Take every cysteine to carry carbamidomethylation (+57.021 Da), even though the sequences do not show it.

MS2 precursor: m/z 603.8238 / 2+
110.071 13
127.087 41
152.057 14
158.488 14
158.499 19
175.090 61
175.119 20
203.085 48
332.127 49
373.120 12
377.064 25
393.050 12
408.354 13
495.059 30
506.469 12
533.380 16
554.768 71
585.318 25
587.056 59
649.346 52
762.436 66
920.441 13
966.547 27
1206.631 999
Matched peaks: 649.346 y6 | 762.436 y7 +L | 203.085 b2 +AM | 332.127 b3 +E | 175.090 a2
Best hit: AMELLTGKSEK
Confidence: high
Modified residues: none
Calculated monoisotopic mass: 1205.6326 Da
Precursor mass error: +0.4 ppm
Backbone bonds with an ion: 4 of 10
Taxon: Escherichia coli

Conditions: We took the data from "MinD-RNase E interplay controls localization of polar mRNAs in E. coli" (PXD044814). The sample originates from Escherichia coli. Sample details: strain: chi1488 (minicell-producing); material: minicells (cell poles); extract: anti-GFP pull-down of MS2-GFP-bound RNA, on-bead tryptic digest. Digestion: trypsin. Instrument: Q Exactive Plus. The peak lists were processed by MaxQuant, which moves fragments of known charge to their 1+ m/z.